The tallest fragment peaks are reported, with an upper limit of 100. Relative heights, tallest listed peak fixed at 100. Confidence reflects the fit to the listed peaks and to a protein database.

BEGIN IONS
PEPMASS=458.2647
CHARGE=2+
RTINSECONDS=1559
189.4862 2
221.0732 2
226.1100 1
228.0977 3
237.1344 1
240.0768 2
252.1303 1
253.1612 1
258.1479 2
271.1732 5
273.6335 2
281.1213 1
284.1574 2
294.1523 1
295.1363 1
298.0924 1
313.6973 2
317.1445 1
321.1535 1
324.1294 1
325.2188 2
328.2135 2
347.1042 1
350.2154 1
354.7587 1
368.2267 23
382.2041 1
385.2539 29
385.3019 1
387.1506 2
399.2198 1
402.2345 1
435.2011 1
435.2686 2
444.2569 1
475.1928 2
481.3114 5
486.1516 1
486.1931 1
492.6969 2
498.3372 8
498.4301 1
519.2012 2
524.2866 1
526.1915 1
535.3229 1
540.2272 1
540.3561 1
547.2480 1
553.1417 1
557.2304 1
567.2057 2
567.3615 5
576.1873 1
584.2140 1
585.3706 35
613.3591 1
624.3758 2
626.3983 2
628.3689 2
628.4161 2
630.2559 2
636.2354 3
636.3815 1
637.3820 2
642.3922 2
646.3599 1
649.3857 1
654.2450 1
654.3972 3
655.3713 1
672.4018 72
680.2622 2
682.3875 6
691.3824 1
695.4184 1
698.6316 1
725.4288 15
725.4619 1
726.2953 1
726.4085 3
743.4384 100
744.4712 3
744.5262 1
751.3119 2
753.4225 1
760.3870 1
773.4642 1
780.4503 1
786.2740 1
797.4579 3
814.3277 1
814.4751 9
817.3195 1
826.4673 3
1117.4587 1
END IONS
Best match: TAASSLPLR
Confidence: near certain, 99%
Formula: C39H70N12O13
Precursor error: -4.0 ppm
Matched intensity: 72%
Backbone bonds with an ion: 6 of 8
Precursor neutral mass: 914.515 Da
Ions assigned: 271.17 y2-NH3, 317.14 AASS internal, 368.23 y3-NH3, 385.25 y3, 481.31 y4-NH3, 498.34 y4, 567.36 y5-H2O, 585.37 y5, 654.40 y6-H2O, 655.37 y6-NH3, 672.40 y6, 725.43 y7-H2O, 726.41 y7-NH3, 743.44 y7, 814.48 y8

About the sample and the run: Proteolytic enzyme: trypsin. Spectra were acquired on timsTOF Pro.